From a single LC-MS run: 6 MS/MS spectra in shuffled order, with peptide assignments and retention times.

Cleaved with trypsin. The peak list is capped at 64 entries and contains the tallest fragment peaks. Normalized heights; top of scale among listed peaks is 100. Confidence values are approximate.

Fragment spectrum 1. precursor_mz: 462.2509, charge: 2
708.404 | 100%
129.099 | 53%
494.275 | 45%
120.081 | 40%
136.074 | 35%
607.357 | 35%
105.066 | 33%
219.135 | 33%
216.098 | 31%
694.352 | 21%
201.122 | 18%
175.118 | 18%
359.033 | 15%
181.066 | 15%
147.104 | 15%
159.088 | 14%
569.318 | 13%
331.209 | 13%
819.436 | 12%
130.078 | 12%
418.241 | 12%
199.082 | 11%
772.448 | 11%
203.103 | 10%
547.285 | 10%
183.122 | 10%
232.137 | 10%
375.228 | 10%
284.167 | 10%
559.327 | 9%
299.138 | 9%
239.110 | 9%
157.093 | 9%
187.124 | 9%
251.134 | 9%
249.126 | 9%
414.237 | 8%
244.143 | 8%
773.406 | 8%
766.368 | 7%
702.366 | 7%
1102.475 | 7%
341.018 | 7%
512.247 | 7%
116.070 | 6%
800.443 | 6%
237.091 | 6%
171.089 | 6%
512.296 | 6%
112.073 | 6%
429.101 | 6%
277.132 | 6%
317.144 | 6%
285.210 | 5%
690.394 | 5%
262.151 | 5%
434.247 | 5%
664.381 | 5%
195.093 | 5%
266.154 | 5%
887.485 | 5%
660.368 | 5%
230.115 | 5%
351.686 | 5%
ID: SQTLYVGR
Certainty: 99%
Competing matches: -
Annotated peaks:
708.404 | 100% <y6>
129.099 | 53% <n/a>
494.275 | 45% <y4>
120.081 | 40% <n/a>
136.074 | 35% <Y immonium>
607.357 | 35% <y5>
105.066 | 33% <n/a>
219.135 | 33% <n/a>
216.098 | 31% <b2>
694.352 | 21% <n/a>
201.122 | 18% <n/a>
175.118 | 18% <y1>
359.033 | 15% <n/a>
181.066 | 15% <n/a>
147.104 | 15% <n/a>
159.088 | 14% <n/a>
569.318 | 13% <n/a>
331.209 | 13% <y3>
819.436 | 12% <y7-17>
130.078 | 12% <n/a>
418.241 | 12% <n/a>
199.082 | 11% <n/a>
772.448 | 11% <n/a>
203.103 | 10% <n/a>
547.285 | 10% <n/a>
183.122 | 10% <n/a>
232.137 | 10% <y2>
375.228 | 10% <n/a>
284.167 | 10% <n/a>
559.327 | 9% <n/a>
299.138 | 9% <b3-18>
239.110 | 9% <n/a>
157.093 | 9% <n/a>
187.124 | 9% <n/a>
251.134 | 9% <n/a>
249.126 | 9% <n/a>
414.237 | 8% <n/a>
244.143 | 8% <n/a>
773.406 | 8% <n/a>
766.368 | 7% <n/a>
702.366 | 7% <n/a>
1102.475 | 7% <n/a>
341.018 | 7% <n/a>
512.247 | 7% <n/a>
116.070 | 6% <n/a>
800.443 | 6% <n/a>
237.091 | 6% <n/a>
171.089 | 6% <n/a>
512.296 | 6% <n/a>
112.073 | 6% <n/a>
429.101 | 6% <n/a>
277.132 | 6% <n/a>
317.144 | 6% <b3>
285.210 | 5% <n/a>
690.394 | 5% <y6-18>
262.151 | 5% <n/a>
434.247 | 5% <n/a>
664.381 | 5% <n/a>
195.093 | 5% <n/a>
266.154 | 5% <n/a>
887.485 | 5% <n/a>
660.368 | 5% <n/a>
230.115 | 5% <n/a>
351.686 | 5% <n/a>
RT (min): 7.9

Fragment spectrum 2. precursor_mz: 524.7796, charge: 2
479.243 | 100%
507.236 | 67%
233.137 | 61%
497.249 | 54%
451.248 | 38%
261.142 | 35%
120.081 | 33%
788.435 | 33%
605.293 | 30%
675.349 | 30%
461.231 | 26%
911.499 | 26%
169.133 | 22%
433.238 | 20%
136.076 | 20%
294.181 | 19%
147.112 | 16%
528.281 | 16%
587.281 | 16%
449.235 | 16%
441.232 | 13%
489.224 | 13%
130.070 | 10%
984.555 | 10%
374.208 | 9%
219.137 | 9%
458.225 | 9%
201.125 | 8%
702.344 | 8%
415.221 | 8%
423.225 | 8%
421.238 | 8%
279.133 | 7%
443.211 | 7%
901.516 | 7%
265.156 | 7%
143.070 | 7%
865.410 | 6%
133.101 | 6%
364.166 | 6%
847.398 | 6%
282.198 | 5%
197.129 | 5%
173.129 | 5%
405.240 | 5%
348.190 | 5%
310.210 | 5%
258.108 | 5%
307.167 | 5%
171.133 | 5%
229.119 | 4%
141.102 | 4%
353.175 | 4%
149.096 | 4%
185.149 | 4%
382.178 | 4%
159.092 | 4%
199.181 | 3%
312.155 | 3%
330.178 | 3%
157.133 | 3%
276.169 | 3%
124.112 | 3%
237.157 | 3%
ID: M[Oxidation]LLFSFFK
Certainty: 99%
Competing matches: -
Annotated peaks:
479.243 | 100% <n/a>
507.236 | 67% <n/a>
233.137 | 61% <n/a>
497.249 | 54% <n/a>
451.248 | 38% <n/a>
261.142 | 35% <n/a>
120.081 | 33% <F immonium>
788.435 | 33% <y6>
605.293 | 30% <n/a>
675.349 | 30% <y5>
461.231 | 26% <n/a>
911.499 | 26% <n/a>
169.133 | 22% <n/a>
433.238 | 20% <n/a>
136.076 | 20% <n/a>
294.181 | 19% <y2>
147.112 | 16% <y1>
528.281 | 16% <y4>
587.281 | 16% <n/a>
449.235 | 16% <n/a>
441.232 | 13% <n/a>
489.224 | 13% <n/a>
130.070 | 10% <n/a>
984.555 | 10% <n/a>
374.208 | 9% <b3>
219.137 | 9% <n/a>
458.225 | 9% <n/a>
201.125 | 8% <n/a>
702.344 | 8% <n/a>
415.221 | 8% <n/a>
423.225 | 8% <n/a>
421.238 | 8% <n/a>
279.133 | 7% <n/a>
443.211 | 7% <n/a>
901.516 | 7% <y7>
265.156 | 7% <n/a>
143.070 | 7% <n/a>
865.410 | 6% <n/a>
133.101 | 6% <n/a>
364.166 | 6% <n/a>
847.398 | 6% <n/a>
282.198 | 5% <n/a>
197.129 | 5% <b2-64>
173.129 | 5% <n/a>
405.240 | 5% <n/a>
348.190 | 5% <n/a>
310.210 | 5% <b3-64>
258.108 | 5% <n/a>
307.167 | 5% <n/a>
171.133 | 5% <n/a>
229.119 | 4% <n/a>
141.102 | 4% <n/a>
353.175 | 4% <n/a>
149.096 | 4% <n/a>
185.149 | 4% <n/a>
382.178 | 4% <n/a>
159.092 | 4% <n/a>
199.181 | 3% <n/a>
312.155 | 3% <n/a>
330.178 | 3% <n/a>
157.133 | 3% <n/a>
276.169 | 3% <y2-18>
124.112 | 3% <n/a>
237.157 | 3% <n/a>
RT (min): 66.9

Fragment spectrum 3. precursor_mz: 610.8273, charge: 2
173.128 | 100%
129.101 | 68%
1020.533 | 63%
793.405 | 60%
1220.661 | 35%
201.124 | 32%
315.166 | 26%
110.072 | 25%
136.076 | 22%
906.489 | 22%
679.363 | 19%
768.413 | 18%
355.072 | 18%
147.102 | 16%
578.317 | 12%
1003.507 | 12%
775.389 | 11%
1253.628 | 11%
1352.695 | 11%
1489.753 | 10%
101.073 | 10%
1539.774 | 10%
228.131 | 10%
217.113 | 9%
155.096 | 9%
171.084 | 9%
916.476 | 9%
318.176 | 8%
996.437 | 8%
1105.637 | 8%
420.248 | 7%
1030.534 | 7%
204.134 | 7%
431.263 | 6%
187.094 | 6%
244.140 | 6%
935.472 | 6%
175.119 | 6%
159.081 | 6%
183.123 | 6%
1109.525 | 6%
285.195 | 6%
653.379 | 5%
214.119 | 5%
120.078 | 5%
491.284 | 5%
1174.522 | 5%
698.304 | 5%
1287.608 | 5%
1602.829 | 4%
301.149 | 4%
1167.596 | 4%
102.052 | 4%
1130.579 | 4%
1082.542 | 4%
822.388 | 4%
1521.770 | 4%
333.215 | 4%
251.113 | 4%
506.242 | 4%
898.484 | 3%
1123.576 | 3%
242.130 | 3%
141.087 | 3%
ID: TVNINTSASSVK
Certainty: 99%
Competing matches: -
Annotated peaks:
173.128 | 100% <a2>
129.101 | 68% <y1-18>
1020.533 | 63% <y10>
793.405 | 60% <y8>
1220.661 | 35% <n/a>
201.124 | 32% <b2>
315.166 | 26% <b3>
110.072 | 25% <n/a>
136.076 | 22% <n/a>
906.489 | 22% <y9>
679.363 | 19% <y7>
768.413 | 18% <n/a>
355.072 | 18% <n/a>
147.102 | 16% <n/a>
578.317 | 12% <y6>
1003.507 | 12% <y10-17>
775.389 | 11% <y8-18>
1253.628 | 11% <n/a>
1352.695 | 11% <n/a>
1489.753 | 10% <n/a>
101.073 | 10% <n/a>
1539.774 | 10% <n/a>
228.131 | 10% <n/a>
217.113 | 9% <n/a>
155.096 | 9% <n/a>
171.084 | 9% <n/a>
916.476 | 9% <n/a>
318.176 | 8% <n/a>
996.437 | 8% <n/a>
1105.637 | 8% <n/a>
420.248 | 7% <y4>
1030.534 | 7% <n/a>
204.134 | 7% <n/a>
431.263 | 6% <n/a>
187.094 | 6% <n/a>
244.140 | 6% <n/a>
935.472 | 6% <n/a>
175.119 | 6% <n/a>
159.081 | 6% <n/a>
183.123 | 6% <n/a>
1109.525 | 6% <n/a>
285.195 | 6% <n/a>
653.379 | 5% <n/a>
214.119 | 5% <int VN>
120.078 | 5% <n/a>
491.284 | 5% <y5>
1174.522 | 5% <n/a>
698.304 | 5% <n/a>
1287.608 | 5% <n/a>
1602.829 | 4% <n/a>
301.149 | 4% <n/a>
1167.596 | 4% <n/a>
102.052 | 4% <n/a>
1130.579 | 4% <n/a>
1082.542 | 4% <n/a>
822.388 | 4% <n/a>
1521.770 | 4% <n/a>
333.215 | 4% <y3>
251.113 | 4% <n/a>
506.242 | 4% <n/a>
898.484 | 3% <n/a>
1123.576 | 3% <n/a>
242.130 | 3% <n/a>
141.087 | 3% <n/a>
Looks chimeric with: YKGEVSHDGSNLIINGK (3+, m/z 610.98): 204.134 [y2]; 318.176 [y3]; 431.263 [y4]; 1174.522 [b11]; 1287.608 [b12]; 1539.774 [y15]
RT (min): 7.7

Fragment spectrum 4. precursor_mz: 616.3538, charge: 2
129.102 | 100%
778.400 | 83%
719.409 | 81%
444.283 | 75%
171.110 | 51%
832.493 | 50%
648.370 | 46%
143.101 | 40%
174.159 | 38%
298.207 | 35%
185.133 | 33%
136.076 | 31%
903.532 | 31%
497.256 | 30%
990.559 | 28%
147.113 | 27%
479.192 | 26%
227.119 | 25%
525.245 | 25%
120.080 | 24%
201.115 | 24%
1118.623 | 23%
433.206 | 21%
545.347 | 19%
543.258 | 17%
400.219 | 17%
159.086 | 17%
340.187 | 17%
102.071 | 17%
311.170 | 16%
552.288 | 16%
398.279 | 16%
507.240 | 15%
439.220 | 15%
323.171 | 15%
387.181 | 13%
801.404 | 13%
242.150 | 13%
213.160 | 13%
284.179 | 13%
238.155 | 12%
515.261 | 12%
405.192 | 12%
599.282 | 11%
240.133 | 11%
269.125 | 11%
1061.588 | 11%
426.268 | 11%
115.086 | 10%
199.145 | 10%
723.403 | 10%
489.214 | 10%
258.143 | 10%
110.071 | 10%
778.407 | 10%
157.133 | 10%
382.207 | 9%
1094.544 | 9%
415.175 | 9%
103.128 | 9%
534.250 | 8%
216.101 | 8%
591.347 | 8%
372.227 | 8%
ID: LGASALAGFPSLK
Certainty: 99%
Competing matches: -
Annotated peaks:
129.102 | 100% <y1-18>
778.400 | 83% <n/a>
719.409 | 81% <y7>
444.283 | 75% <y4>
171.110 | 51% <b2>
832.493 | 50% <y8>
648.370 | 46% <y6>
143.101 | 40% <n/a>
174.159 | 38% <n/a>
298.207 | 35% <n/a>
185.133 | 33% <n/a>
136.076 | 31% <n/a>
903.532 | 31% <y9>
497.256 | 30% <n/a>
990.559 | 28% <y10>
147.113 | 27% <y1>
479.192 | 26% <n/a>
227.119 | 25% <n/a>
525.245 | 25% <n/a>
120.080 | 24% <F immonium>
201.115 | 24% <n/a>
1118.623 | 23% <y12>
433.206 | 21% <n/a>
545.347 | 19% <n/a>
543.258 | 17% <n/a>
400.219 | 17% <b5>
159.086 | 17% <n/a>
340.187 | 17% <n/a>
102.071 | 17% <n/a>
311.170 | 16% <b4-18>
552.288 | 16% <n/a>
398.279 | 16% <n/a>
507.240 | 15% <n/a>
439.220 | 15% <n/a>
323.171 | 15% <n/a>
387.181 | 13% <n/a>
801.404 | 13% <n/a>
242.150 | 13% <b3>
213.160 | 13% <n/a>
284.179 | 13% <n/a>
238.155 | 12% <n/a>
515.261 | 12% <n/a>
405.192 | 12% <n/a>
599.282 | 11% <n/a>
240.133 | 11% <n/a>
269.125 | 11% <n/a>
1061.588 | 11% <y11>
426.268 | 11% <y4-18>
115.086 | 10% <n/a>
199.145 | 10% <n/a>
723.403 | 10% <n/a>
489.214 | 10% <n/a>
258.143 | 10% <n/a>
110.071 | 10% <n/a>
778.407 | 10% <n/a>
157.133 | 10% <n/a>
382.207 | 9% <b5-18>
1094.544 | 9% <n/a>
415.175 | 9% <n/a>
103.128 | 9% <n/a>
534.250 | 8% <n/a>
216.101 | 8% <n/a>
591.347 | 8% <y5>
372.227 | 8% <n/a>
RT (min): 48.1

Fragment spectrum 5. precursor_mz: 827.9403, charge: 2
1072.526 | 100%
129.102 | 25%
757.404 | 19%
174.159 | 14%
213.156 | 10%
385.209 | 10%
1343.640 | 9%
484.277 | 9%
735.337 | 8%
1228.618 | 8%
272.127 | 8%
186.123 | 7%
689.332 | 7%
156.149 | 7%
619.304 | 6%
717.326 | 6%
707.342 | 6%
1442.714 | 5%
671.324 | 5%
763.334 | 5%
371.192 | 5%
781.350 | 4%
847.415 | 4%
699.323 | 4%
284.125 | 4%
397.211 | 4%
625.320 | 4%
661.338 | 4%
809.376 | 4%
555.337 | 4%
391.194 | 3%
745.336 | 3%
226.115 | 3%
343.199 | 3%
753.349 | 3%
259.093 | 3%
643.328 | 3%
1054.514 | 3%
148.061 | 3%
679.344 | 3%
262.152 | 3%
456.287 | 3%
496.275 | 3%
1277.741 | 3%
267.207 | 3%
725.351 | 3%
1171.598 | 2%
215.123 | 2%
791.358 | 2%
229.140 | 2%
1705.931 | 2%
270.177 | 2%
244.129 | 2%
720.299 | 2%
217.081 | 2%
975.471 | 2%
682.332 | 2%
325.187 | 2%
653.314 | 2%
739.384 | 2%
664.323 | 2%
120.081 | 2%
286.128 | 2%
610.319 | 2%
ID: LVVDGVPQLDIDESR
Certainty: 90%
Competing matches: -
Annotated peaks:
1072.526 | 100% <y9>
129.102 | 25% <n/a>
757.404 | 19% <n/a>
174.159 | 14% <n/a>
213.156 | 10% <n/a>
385.209 | 10% <n/a>
1343.640 | 9% <y12>
484.277 | 9% <b5>
735.337 | 8% <n/a>
1228.618 | 8% <y11>
272.127 | 8% <n/a>
186.123 | 7% <n/a>
689.332 | 7% <n/a>
156.149 | 7% <n/a>
619.304 | 6% <y5>
717.326 | 6% <n/a>
707.342 | 6% <n/a>
1442.714 | 5% <y13>
671.324 | 5% <n/a>
763.334 | 5% <n/a>
371.192 | 5% <int VVDG>
781.350 | 4% <n/a>
847.415 | 4% <y7>
699.323 | 4% <n/a>
284.125 | 4% <n/a>
397.211 | 4% <n/a>
625.320 | 4% <n/a>
661.338 | 4% <n/a>
809.376 | 4% <n/a>
555.337 | 4% <n/a>
391.194 | 3% <y3>
745.336 | 3% <n/a>
226.115 | 3% <n/a>
343.199 | 3% <n/a>
753.349 | 3% <n/a>
259.093 | 3% <n/a>
643.328 | 3% <n/a>
1054.514 | 3% <y9-18>
148.061 | 3% <n/a>
679.344 | 3% <n/a>
262.152 | 3% <y2>
456.287 | 3% <n/a>
496.275 | 3% <n/a>
1277.741 | 3% <n/a>
267.207 | 3% <n/a>
725.351 | 3% <n/a>
1171.598 | 2% <y10>
215.123 | 2% <n/a>
791.358 | 2% <n/a>
229.140 | 2% <n/a>
1705.931 | 2% <n/a>
270.177 | 2% <n/a>
244.129 | 2% <n/a>
720.299 | 2% <n/a>
217.081 | 2% <int ES>
975.471 | 2% <y8>
682.332 | 2% <n/a>
325.187 | 2% <int VPQ>
653.314 | 2% <n/a>
739.384 | 2% <n/a>
664.323 | 2% <n/a>
120.081 | 2% <n/a>
286.128 | 2% <n/a>
610.319 | 2% <n/a>
RT (min): 47.7

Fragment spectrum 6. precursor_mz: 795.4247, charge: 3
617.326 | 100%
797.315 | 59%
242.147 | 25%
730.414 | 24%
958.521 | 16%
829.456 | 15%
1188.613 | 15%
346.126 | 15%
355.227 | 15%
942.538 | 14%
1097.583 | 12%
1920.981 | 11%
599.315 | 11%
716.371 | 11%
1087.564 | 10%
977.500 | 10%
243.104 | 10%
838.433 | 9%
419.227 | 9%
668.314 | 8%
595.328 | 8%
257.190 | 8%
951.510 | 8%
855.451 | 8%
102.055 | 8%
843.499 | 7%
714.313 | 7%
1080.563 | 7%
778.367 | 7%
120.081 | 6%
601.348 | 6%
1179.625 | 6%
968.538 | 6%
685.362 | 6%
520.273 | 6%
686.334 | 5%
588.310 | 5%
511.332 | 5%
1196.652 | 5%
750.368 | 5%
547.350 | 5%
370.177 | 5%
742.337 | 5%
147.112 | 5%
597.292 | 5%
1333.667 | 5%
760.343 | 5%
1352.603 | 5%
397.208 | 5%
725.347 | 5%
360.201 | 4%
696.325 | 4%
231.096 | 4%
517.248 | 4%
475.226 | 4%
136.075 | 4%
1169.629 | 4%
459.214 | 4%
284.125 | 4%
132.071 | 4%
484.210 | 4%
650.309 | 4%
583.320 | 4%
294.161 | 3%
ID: LQLIDNTGLEVTEDLLPTGNTK
Certainty: 99%
Competing matches: -
Annotated peaks:
617.326 | 100% <y6>
797.315 | 59% <n/a>
242.147 | 25% <b2>
730.414 | 24% <y7>
958.521 | 16% <y9>
829.456 | 15% <n/a>
1188.613 | 15% <y11>
346.126 | 15% <int TED>
355.227 | 15% <b3>
942.538 | 14% <n/a>
1097.583 | 12% <b10>
1920.981 | 11% <n/a>
599.315 | 11% <y6-18>
716.371 | 11% <n/a>
1087.564 | 10% <y10>
977.500 | 10% <n/a>
243.104 | 10% <n/a>
838.433 | 9% <b8-17>
419.227 | 9% <y4>
668.314 | 8% <n/a>
595.328 | 8% <n/a>
257.190 | 8% <n/a>
951.510 | 8% <b9-17>
855.451 | 8% <b8>
102.055 | 8% <E immonium>
843.499 | 7% <y8>
714.313 | 7% <n/a>
1080.563 | 7% <b10-17>
778.367 | 7% <n/a>
120.081 | 6% <n/a>
601.348 | 6% <n/a>
1179.625 | 6% <b11-17>
968.538 | 6% <b9>
685.362 | 6% <n/a>
520.273 | 6% <y5>
686.334 | 5% <n/a>
588.310 | 5% <n/a>
511.332 | 5% <n/a>
1196.652 | 5% <b11>
750.368 | 5% <n/a>
547.350 | 5% <n/a>
370.177 | 5% <n/a>
742.337 | 5% <n/a>
147.112 | 5% <y1>
597.292 | 5% <n/a>
1333.667 | 5% <n/a>
760.343 | 5% <n/a>
1352.603 | 5% <n/a>
397.208 | 5% <n/a>
725.347 | 5% <n/a>
360.201 | 4% <n/a>
696.325 | 4% <n/a>
231.096 | 4% <int TE>
517.248 | 4% <n/a>
475.226 | 4% <n/a>
136.075 | 4% <n/a>
1169.629 | 4% <n/a>
459.214 | 4% <n/a>
284.125 | 4% <n/a>
132.071 | 4% <n/a>
484.210 | 4% <n/a>
650.309 | 4% <n/a>
583.320 | 4% <n/a>
294.161 | 3% <n/a>
RT (min): 68.5